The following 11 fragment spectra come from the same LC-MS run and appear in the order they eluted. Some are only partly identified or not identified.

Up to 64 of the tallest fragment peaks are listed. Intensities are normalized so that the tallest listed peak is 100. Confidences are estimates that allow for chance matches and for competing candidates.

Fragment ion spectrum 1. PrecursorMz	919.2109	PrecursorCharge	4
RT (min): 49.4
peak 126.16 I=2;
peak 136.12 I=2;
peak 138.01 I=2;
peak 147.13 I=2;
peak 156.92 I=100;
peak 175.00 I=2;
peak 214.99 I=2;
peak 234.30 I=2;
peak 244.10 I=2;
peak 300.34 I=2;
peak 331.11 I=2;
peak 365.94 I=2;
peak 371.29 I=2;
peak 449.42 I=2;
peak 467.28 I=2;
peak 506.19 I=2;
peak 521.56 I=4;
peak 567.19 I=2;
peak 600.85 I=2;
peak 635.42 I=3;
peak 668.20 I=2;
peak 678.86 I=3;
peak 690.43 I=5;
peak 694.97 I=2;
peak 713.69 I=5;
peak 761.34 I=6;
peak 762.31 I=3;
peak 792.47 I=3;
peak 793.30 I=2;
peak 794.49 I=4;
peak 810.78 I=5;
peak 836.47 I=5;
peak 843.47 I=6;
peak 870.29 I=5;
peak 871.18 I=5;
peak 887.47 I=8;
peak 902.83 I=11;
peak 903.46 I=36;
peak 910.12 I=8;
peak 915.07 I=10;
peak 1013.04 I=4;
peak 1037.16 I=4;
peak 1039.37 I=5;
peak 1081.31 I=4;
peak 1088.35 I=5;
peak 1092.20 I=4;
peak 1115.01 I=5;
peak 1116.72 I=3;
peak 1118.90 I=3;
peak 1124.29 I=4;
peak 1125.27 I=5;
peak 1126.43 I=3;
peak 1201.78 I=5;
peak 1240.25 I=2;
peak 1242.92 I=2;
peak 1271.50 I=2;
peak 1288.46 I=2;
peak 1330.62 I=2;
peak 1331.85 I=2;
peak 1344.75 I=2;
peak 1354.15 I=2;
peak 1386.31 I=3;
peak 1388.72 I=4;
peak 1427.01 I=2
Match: RLEAENGPTPSPGRSPLDSQASPGLM(+15.99)LHAGAATSQR at M+1
Conf.: medium
Lower-ranked matches: RLEAEN(+0.98)GPTPSPGRSPLDSQASPGLM(+15.99)LHAGAATSQR (very low)
Measured neutral mass: 3672.814 Da (M+1 peak)
Interpreted peaks for the first candidate: 156.92 y1-18, 175.00 y1, 300.34 b5^2+, 371.29 a3, 690.43 y7, 761.34 y8, 762.31 y8 isotope, 792.47 y16^2+, 902.83 y27^3+, 1081.31 b21^2+, 1201.78 b24^2+, 1331.85 b26^2+

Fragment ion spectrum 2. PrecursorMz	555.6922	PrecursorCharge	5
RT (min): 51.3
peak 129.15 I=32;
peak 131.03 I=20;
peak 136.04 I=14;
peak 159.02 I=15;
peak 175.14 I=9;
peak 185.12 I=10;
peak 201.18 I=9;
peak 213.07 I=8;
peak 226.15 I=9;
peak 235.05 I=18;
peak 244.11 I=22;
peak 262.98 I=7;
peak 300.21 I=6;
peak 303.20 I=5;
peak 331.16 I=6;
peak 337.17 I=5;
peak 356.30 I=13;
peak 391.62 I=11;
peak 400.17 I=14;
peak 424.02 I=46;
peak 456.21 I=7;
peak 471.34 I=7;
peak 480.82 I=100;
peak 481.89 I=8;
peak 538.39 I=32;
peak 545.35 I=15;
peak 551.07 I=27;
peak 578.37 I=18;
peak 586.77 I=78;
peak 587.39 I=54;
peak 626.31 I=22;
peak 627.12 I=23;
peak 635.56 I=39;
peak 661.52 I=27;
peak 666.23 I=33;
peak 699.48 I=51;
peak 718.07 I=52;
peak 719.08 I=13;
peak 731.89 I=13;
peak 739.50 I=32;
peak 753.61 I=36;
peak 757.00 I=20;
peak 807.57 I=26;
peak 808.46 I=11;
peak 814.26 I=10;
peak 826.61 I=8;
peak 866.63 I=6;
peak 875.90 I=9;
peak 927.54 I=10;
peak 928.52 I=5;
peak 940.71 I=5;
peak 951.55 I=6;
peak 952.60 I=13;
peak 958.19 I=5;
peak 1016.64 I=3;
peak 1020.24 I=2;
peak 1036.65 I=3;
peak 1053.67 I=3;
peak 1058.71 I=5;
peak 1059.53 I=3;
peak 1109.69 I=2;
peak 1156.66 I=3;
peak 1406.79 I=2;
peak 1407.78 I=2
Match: LAGRDLLSTPHTN(+0.98)GAPPDSGFLRPQR
Conf.: high
Lower-ranked matches: none
Bond coverage: 18 of 25
Organism: Mus musculus
Measured neutral mass: 2773.425 Da
Interpreted peaks: 175.14 y1, 185.12 b2, 303.20 y2, 400.17 y3, 480.82 y8^2+, 538.39 y4-18 or y9^2+, 586.77 y10^2+, 626.31 b6, 635.56 y11^2+, 699.48 y13^2+, 718.07 b14^2+, 739.50 b7, 753.61 b15^2+, 757.00 y14^2+, 807.57 y15^2+, 826.61 b8, 875.90 y16^2+, 927.54 b9, 928.52 b9 isotope, 951.55 b19^2+, 1053.67 b21^2+

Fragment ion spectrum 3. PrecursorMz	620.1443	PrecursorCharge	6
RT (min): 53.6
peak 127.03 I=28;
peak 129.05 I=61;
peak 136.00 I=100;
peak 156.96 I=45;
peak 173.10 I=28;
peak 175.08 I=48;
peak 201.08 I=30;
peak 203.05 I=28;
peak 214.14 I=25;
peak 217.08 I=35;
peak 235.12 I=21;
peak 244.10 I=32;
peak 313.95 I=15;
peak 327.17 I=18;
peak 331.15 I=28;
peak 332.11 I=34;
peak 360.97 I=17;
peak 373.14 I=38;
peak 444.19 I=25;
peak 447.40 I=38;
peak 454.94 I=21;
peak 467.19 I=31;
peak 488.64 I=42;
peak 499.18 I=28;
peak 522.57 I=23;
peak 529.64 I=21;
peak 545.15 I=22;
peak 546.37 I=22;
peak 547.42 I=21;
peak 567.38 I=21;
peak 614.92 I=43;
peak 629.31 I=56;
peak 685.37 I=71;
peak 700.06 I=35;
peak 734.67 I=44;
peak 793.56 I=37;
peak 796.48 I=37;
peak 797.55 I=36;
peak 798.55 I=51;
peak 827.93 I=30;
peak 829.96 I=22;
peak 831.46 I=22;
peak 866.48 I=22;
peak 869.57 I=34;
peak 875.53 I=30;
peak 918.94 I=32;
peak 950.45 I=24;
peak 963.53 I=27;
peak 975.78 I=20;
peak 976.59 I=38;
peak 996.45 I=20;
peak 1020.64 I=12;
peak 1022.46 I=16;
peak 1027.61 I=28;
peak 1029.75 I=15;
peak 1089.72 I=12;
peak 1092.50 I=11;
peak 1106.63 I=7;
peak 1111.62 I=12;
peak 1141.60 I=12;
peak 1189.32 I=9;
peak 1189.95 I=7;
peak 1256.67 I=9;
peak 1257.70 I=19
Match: VEKDSTGLVNYLTDDLNSYTSPHEKKPHTAPEK at M+2
Conf.: medium
Lower-ranked matches: VEKDSTGLVN(+0.98)YLTDDLNSYTSPHEKKPHTAPEK at M+1 (very low)
Organism: Mus musculus
Measured neutral mass: 3714.822 Da (M+2 peak)
Interpreted peaks for the first candidate: 129.05 y1-18, 136.00 imm(Y), 201.08 a2, 331.15 b6^2+, 373.14 y3, 444.19 y4, 522.57 b10^2+, 545.15 y5, 700.06 y12^2+, 875.53 y15^2+, 918.94 y16^2+

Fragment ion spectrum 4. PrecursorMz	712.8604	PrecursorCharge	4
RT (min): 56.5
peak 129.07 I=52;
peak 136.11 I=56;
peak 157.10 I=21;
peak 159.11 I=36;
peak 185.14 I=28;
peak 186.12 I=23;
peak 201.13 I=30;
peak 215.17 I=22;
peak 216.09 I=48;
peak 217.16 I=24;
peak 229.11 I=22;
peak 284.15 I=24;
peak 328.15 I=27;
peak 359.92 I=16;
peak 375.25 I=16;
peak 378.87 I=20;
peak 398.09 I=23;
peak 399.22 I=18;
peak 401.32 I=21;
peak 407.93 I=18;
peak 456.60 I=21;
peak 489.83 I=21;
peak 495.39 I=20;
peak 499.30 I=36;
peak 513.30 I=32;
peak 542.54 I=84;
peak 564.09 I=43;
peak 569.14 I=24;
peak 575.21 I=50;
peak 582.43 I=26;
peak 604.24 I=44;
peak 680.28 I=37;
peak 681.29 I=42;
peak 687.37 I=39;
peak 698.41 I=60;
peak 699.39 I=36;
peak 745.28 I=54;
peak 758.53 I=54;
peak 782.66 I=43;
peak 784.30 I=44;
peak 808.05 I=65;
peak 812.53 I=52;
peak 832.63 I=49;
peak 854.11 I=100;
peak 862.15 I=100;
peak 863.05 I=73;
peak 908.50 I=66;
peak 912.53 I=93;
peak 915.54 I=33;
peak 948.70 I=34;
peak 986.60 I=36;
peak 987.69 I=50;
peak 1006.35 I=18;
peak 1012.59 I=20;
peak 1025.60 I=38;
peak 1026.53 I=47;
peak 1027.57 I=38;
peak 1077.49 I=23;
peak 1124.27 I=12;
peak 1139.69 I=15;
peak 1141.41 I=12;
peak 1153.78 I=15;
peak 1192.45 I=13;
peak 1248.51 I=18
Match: KWRSLGS(+79.97)LSQGSANATVLDVAQTGGHK
Conf.: very low
Lower-ranked matches: KWRSLGSLS(+79.97)QGSANATVLDVAQTGGHK (very low); KWRS(+79.97)LGSLSQGSANATVLDVAQTGGHK (very low); KWRSLGSLSQGS(+79.97)ANATVLDVAQTGGHK (very low)
Measured neutral mass: 2847.412 Da
Interpreted peaks for the first candidate: 129.07 y1-18, 159.11 imm(W), 284.15 y2, 398.09 y4, 499.30 y5, 513.30 y10^2+, 698.41 y7, 812.53 b15^2+, 912.53 y9 or b17^2+, 1025.60 y10, 1026.53 b19^2+, 1077.49 b9-18

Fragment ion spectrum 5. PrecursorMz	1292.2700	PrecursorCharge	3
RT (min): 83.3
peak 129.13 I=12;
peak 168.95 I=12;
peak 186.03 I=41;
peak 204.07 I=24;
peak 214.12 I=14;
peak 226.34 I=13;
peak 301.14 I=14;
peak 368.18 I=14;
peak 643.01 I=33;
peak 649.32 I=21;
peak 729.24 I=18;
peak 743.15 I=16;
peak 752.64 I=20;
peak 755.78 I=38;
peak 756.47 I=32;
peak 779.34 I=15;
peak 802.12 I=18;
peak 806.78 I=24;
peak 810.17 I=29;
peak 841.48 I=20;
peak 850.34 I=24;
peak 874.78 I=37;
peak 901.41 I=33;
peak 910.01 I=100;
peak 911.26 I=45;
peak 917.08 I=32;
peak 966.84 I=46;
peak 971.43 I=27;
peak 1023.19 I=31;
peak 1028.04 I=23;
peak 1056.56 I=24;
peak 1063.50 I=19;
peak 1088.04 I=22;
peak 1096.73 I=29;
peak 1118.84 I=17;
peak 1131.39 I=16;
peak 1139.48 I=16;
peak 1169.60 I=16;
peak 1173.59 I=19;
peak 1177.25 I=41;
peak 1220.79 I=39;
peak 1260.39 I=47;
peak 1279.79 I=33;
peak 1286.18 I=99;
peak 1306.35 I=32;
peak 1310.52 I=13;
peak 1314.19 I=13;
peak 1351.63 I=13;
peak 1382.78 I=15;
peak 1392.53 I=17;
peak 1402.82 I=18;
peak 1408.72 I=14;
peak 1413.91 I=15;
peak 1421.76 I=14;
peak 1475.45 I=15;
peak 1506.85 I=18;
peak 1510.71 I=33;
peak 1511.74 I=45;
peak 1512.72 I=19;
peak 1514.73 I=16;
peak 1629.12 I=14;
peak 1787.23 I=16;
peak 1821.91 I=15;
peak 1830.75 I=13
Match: NVSTESGEN(+0.98)EEKSEVQAIIESTPELDMDKDLSGYK at M+2
Conf.: low
Lower-ranked matches: NVSTESGENEEKSEVQAIIESTPELDMDKDLSGYK at M+3 (very low); NVSTESGENEEKSEVQ(+0.98)AIIESTPELDMDKDLSGYK at M+2 (very low)
Organism: Mus musculus
Measured neutral mass: 3873.788 Da (M+2 peak)
Interpreted peaks for the first candidate: 129.13 y1-18, 186.03 a2, 214.12 b2, 301.14 b3, 643.01 y11^2+, 755.78 y13^2+, 810.17 y7, 874.78 b16^2+, 901.41 b17-18^2+ or b9-18, 910.01 b17^2+, 966.84 b18^2+, 971.43 y17^2+, 1023.19 b19^2+, 1056.56 y9, 1063.50 y19^2+, 1088.04 b20^2+, 1131.39 b21^2+, 1169.60 b32^3+, 1220.79 y33^3+, 1351.63 b25^2+, 1392.53 b13, 1510.71 y13, 1787.23 y32^2+, 1830.75 y33^2+

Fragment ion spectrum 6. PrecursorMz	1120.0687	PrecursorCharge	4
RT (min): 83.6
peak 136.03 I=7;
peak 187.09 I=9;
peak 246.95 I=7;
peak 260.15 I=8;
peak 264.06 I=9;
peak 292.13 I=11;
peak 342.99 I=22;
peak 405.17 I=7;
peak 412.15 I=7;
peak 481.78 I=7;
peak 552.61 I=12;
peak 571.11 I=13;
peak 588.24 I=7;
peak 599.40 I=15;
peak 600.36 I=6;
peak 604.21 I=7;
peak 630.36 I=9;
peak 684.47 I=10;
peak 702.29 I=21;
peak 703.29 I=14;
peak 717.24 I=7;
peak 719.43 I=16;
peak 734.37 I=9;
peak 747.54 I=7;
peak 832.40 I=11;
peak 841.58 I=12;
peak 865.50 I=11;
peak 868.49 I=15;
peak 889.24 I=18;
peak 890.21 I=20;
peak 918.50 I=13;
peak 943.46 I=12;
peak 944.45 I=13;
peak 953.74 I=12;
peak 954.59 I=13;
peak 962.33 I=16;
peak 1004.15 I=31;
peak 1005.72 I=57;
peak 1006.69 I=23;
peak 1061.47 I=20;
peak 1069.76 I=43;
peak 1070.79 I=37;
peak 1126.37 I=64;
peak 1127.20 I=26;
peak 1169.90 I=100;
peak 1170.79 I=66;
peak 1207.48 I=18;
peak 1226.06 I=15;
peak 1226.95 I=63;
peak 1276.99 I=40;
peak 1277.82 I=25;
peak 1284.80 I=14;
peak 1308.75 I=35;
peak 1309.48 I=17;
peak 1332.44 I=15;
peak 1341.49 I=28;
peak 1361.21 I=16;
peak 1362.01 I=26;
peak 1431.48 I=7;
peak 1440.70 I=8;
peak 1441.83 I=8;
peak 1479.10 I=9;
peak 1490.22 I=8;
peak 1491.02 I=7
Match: QYLSNLELEMDEESLQTLSLQCEPATSTLPKNPGDKKPVK at M+3
Conf.: fairly high
Lower-ranked matches: none
Bond coverage: 15 of 39
Organism: Mus musculus
Measured neutral mass: 4476.246 Da (M+3 peak)
Interpreted peaks: 136.03 imm(Y), 264.06 a2, 292.13 b2, 342.99 y3, 405.17 b3, 588.24 b5-18, 599.40 y5, 600.36 y5 isotope, 604.21 y11^2+, 719.43 b6, 868.49 y8, 1004.15 y28^3+, 1005.72 y19^2+, 1069.76 y20^2+, 1126.37 y21^2+, 1169.90 y22^2+, 1207.48 y11, 1226.06 y23^2+, 1276.99 y24^2+, 1431.48 y27-18^2+, 1440.70 y27^2+

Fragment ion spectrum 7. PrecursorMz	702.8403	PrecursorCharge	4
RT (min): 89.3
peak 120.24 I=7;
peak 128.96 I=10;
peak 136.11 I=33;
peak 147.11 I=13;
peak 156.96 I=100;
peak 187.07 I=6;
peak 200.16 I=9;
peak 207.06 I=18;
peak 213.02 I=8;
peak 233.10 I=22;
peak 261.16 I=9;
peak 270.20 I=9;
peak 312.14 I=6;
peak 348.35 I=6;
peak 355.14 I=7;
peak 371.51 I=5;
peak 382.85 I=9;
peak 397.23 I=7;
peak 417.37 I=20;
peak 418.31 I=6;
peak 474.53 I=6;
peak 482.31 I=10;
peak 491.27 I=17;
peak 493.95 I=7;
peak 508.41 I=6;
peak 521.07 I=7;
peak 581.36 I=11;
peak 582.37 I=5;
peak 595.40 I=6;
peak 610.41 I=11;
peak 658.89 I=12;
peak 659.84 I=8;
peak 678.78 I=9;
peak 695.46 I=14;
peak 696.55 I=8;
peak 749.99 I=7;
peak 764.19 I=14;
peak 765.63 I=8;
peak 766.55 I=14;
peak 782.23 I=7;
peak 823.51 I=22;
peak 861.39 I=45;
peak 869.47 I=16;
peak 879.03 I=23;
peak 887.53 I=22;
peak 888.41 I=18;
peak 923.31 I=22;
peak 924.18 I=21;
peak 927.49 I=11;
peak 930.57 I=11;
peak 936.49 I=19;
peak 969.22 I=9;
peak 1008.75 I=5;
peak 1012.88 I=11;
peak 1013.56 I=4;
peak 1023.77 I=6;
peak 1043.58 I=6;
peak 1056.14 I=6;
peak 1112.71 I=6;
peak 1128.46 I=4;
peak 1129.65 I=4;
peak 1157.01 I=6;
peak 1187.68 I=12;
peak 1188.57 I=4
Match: LRPDVNSSYQDTLEFLMAGRDFCK at M+3
Conf.: high
Lower-ranked matches: none
Bond coverage: 13 of 23
Organism: Mus musculus
Measured neutral mass: 2807.332 Da (M+3 peak)
Interpreted peaks: 120.24 imm(F), 136.11 imm(Y), 147.11 y1, 233.10 y2-17, 270.20 b2, 348.35 b6^2+, 397.23 y3, 482.31 b4, 581.36 b5, 582.37 b5 isotope, 658.89 y11^2+, 695.46 b6, 696.55 b6 isotope, 823.51 y14^2+, 869.47 b8, 887.53 y15^2+, 927.49 y8, 969.22 y16^2+, 1012.88 y17^2+, 1056.14 y18^2+, 1187.68 y10, 1188.57 y10 isotope

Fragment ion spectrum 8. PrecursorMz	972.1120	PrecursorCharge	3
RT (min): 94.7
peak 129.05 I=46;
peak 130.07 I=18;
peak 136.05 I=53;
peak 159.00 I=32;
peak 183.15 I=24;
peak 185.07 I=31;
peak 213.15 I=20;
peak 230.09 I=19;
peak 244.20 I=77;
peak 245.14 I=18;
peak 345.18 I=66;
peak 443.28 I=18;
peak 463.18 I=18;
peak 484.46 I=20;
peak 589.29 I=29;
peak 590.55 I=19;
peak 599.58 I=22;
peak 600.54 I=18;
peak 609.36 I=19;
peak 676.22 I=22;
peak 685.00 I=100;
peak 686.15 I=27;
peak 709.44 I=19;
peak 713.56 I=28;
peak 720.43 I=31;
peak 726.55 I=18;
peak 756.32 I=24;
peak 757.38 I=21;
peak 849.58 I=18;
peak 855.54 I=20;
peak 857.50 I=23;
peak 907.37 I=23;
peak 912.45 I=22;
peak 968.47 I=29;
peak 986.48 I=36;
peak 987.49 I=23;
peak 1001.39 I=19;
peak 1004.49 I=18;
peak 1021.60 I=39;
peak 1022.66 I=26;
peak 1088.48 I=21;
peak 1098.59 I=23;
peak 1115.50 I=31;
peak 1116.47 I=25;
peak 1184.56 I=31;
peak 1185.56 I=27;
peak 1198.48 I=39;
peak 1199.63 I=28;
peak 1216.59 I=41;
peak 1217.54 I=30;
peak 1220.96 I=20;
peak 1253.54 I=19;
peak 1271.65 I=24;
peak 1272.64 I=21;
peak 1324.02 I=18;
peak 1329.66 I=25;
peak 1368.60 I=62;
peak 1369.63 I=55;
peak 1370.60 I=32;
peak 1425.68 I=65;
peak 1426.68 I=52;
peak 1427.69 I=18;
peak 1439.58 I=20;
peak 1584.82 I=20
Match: KWDYYTEETLSAGPSYDWMMLTPK at M+2
Conf.: high
Lower-ranked matches: none
Bond coverage: 15 of 23
Organism: Mus musculus
Measured neutral mass: 2913.314 Da (M+2 peak)
Interpreted peaks: 129.05 y1-18, 136.05 imm(Y), 159.00 imm(W), 244.20 y2, 345.18 y3, 589.29 y5, 685.00 y11^2+, 713.56 y12^2+, 720.43 y6, 756.32 b5, 857.50 b6, 968.47 b7-18, 986.48 b7, 987.49 b7 isotope, 1021.60 y8, 1022.66 y8 isotope, 1115.50 b8, 1116.47 b8 isotope, 1184.56 y9, 1185.56 y9 isotope, 1198.48 b9-18, 1199.63 b9-18 isotope, 1216.59 b9, 1217.54 b9 isotope, 1253.54 y10-18, 1271.65 y10, 1272.64 y10 isotope, 1329.66 b10, 1368.60 y11, 1369.63 y11 isotope, 1425.68 y12, 1426.68 y12 isotope

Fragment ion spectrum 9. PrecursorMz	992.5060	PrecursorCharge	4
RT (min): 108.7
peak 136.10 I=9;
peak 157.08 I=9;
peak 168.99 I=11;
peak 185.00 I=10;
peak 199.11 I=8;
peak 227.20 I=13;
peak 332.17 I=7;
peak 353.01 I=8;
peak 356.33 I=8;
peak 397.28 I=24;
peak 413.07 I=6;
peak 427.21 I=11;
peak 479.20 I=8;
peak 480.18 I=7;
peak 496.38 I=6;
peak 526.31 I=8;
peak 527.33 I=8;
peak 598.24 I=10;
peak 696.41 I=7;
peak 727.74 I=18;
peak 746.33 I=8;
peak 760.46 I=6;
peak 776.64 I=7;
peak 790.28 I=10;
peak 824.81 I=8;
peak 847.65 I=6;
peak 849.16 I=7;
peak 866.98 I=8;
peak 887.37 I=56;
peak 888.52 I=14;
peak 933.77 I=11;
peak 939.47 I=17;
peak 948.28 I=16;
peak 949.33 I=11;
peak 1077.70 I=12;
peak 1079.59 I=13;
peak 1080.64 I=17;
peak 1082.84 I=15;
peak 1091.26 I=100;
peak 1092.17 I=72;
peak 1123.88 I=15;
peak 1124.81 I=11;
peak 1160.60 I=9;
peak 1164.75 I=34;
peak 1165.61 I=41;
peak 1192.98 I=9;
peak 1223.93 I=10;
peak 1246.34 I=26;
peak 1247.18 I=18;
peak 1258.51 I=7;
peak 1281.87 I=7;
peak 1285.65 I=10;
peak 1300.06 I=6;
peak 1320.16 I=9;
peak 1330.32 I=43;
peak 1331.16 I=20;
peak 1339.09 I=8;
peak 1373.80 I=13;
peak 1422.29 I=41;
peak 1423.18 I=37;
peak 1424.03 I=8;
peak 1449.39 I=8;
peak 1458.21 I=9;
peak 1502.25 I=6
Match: ILEAVGLQDIAPSPAYFPNFEDSTLFGREYIDHLK at M+1
Conf.: high
Lower-ranked matches: none
Bond coverage: 16 of 34
Organism: Mus musculus
Measured neutral mass: 3965.995 Da (M+1 peak)
Interpreted peaks: 136.10 imm(Y), 199.11 a2 or y3^2+, 227.20 b2, 356.33 b3, 397.28 y3, 427.21 b4, 526.31 b5, 696.41 b7, 727.74 y18^3+, 746.33 y12^2+, 790.28 y13^2+, 847.65 y14^2+, 887.37 y22^3+, 939.47 b9, 1091.26 y18^2+, 1123.88 b11, 1124.81 b11 isotope, 1164.75 y19^2+, 1246.34 y20^2+, 1281.87 y21^2+, 1330.32 y22^2+, 1373.80 y23^2+ or y11-17, 1422.29 y24^2+

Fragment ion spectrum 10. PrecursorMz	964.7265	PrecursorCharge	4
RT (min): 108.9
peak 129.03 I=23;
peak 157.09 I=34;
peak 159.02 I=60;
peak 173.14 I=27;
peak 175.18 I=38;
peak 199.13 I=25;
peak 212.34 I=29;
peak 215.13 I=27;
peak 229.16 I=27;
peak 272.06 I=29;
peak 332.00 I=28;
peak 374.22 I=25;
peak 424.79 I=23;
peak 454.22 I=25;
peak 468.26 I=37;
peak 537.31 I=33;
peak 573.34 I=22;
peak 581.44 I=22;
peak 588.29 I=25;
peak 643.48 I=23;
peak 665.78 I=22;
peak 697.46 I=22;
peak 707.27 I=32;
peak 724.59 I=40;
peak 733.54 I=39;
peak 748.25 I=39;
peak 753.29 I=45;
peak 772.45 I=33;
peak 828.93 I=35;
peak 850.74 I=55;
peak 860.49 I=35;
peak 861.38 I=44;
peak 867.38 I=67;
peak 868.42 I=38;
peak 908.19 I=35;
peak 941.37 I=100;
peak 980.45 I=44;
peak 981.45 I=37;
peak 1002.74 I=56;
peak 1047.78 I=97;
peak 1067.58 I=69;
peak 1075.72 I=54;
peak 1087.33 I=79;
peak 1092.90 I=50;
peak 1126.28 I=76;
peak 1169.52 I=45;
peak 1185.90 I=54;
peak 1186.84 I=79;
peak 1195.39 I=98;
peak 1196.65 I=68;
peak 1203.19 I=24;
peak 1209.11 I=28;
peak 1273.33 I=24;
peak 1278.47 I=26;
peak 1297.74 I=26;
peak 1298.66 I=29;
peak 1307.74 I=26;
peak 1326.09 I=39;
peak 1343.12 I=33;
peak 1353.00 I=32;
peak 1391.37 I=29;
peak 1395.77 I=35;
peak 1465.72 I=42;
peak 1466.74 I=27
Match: KHLWPVVPDDVEQLCN(+0.98)ELSSVPSTLSLNSESTSSR at M+1
Conf.: low
Lower-ranked matches: KHLWPVVPDDVEQLCNELSSVPSTLSLNSESTSSR at M+2 (very low)
Organism: Mus musculus
Measured neutral mass: 3854.877 Da (M+1 peak)
Interpreted peaks for the first candidate: 157.09 y1-18, 159.02 imm(W), 175.18 y1, 332.00 b5^2+, 537.31 y5, 753.29 y7, 772.45 b13^2+, 828.93 b14^2+, 860.49 b7, 867.38 y8, 868.42 y8 isotope, 980.45 y9, 1002.74 b17^2+, 1067.58 y10, 1169.52 b32^3+ or b10-18, 1195.39 b21^2+, 1465.72 y14, 1466.74 y14 isotope

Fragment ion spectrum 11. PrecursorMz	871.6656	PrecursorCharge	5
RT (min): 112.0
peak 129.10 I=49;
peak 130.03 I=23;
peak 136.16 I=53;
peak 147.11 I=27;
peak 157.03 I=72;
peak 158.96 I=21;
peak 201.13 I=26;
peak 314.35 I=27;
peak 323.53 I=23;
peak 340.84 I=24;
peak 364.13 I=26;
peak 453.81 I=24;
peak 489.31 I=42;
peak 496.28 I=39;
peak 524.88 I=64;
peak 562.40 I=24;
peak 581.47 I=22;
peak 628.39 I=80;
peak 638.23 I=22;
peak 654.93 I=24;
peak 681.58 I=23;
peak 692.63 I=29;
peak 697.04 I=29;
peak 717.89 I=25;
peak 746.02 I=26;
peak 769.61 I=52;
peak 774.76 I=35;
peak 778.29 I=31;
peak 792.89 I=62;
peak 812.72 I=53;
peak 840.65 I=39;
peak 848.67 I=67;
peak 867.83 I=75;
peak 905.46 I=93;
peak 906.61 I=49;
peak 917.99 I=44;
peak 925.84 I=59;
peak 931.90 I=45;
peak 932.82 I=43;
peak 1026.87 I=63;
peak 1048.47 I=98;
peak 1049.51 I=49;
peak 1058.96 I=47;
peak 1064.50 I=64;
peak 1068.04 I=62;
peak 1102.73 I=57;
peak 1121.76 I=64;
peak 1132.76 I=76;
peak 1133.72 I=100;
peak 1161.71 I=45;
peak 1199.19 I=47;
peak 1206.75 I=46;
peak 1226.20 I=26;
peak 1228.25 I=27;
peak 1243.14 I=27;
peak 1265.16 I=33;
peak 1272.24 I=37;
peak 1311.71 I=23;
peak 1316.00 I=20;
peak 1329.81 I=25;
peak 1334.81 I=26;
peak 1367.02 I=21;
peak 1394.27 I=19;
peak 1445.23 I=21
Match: RMNFPIFAALLGNHILPDEDLAAFHWSLLGPEHPLASLK at M+3
Conf.: medium
Lower-ranked matches: RMNFPIFAALLGN(+0.98)HILPDEDLAAFHWSLLGPEHPLASLK at M+2 (very low)
Organism: Mus musculus
Measured neutral mass: 4353.292 Da (M+3 peak)
Interpreted peaks for the first candidate: 129.10 a1 or y1-18, 147.11 y1, 158.96 imm(W), 323.53 b5^2+, 453.81 b7^2+, 489.31 b8^2+, 496.28 y9^2+, 524.88 b9^2+ or y10^2+, 581.47 b10^2+ or y11^2+, 628.39 y6, 638.23 b11^2+ or y12^2+, 681.58 y13^2+, 848.67 b15^2+ or y23^3+, 1026.87 y28^3+ or b27^3+, 1048.47 y10 or b9, 1064.50 y29^3+ or b28^3+, 1161.71 y11, 1272.24 y23^2+, 1445.23 y26-17^2+ or y26-18^2+

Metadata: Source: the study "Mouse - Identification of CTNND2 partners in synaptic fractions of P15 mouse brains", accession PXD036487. Sample from Mus musculus. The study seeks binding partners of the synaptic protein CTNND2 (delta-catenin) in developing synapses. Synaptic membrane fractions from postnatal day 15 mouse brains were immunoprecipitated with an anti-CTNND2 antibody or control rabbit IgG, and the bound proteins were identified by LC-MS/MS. Conditions of this sample: strain: Swiss; material: brain synaptic membrane fraction; time: postnatal day 15. Enzyme: trypsin. MS/MS on Orbitrap Fusion, fragmentation by HCD. The fragment scans are low resolution (about ±0.5 m/z).